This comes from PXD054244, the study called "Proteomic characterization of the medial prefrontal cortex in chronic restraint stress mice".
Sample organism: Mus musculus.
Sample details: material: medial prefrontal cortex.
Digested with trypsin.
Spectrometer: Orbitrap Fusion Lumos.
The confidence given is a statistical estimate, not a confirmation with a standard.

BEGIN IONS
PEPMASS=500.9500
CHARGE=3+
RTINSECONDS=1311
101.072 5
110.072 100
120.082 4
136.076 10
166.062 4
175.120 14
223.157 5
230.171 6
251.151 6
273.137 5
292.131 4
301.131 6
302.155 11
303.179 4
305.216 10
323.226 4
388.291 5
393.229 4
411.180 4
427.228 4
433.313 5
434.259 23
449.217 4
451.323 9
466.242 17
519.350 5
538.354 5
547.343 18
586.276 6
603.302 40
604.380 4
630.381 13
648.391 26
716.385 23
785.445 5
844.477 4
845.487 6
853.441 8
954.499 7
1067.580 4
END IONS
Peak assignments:
  175.120 y1
  303.179 y2
  466.242 y3
  603.302 y4
  302.155 y4++
  716.385 y5
  853.441 y6
  427.228 y6++
  954.499 y7
  1067.580 y8
  434.259 b1
  547.343 b2
  648.391 b3
  785.445 b4
  393.229 b4++
  449.217 y3-NH3
  586.276 y4-NH3
  630.381 b3-H2O
  519.350 a2
  223.157 int. HI-CO
  251.151 int. HI
  273.137 int. HY-CO
  292.131 int. YQ
  301.131 int. HY
  101.072 immonium Q
  110.072 immonium H
  136.076 immonium Y
  305.216 tag ion
Peptide: (+304.21)-EITHIHYQR (0.99)
Chemical formula: C61[13C]7H106N18[15N]2O18
Matched intensity: 87%
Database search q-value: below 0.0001
From protein: Contactin-1 (Cntn1, P12960)
Protein positions: 552-560
Species: Mus musculus
Measured neutral mass: 1499.828 Da
Residues the ladder does not order: none